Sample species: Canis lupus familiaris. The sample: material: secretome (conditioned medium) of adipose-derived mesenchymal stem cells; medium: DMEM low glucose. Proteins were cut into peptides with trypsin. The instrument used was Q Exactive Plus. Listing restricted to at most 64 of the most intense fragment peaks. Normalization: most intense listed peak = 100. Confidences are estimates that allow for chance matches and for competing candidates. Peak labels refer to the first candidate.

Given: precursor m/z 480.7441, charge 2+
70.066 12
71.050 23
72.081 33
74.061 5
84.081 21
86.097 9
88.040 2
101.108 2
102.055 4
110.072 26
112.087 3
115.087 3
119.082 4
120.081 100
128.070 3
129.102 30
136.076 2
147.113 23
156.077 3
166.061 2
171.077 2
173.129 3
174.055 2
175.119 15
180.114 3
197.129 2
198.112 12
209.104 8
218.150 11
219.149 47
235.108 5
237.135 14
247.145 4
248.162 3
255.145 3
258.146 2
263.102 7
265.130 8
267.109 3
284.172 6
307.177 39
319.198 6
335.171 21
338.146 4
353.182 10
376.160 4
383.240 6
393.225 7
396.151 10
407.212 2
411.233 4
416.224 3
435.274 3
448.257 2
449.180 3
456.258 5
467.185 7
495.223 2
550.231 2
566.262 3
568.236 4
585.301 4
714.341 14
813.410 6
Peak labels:
y1 +K	147.11
y2 +T	248.16
y3 +A	319.20
y4 +H	456.26
y5 +E	585.30
y6 +E	714.34
y7 +V	813.41
y7++	407.21
b2 +FV	247.15
y1-H2O	129.10
a2	219.15
int. HA	209.10
int. EH	267.11
int. EHA	338.15
int. EEH	396.15
int. VEEH	495.22
immonium V	72.08
immonium T	74.06
immonium K-NH3	84.08
immonium K	101.11
immonium E	102.06
immonium H	110.07
immonium F	120.08
Suggested sequence: FVEEHATK, 0.99
Molecular formula: C43H65N11O14 | Monoisotopic mass: 959.4712 Da | Precursor error: +2.5 ppm | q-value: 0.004 | Order not shown by the fragments: none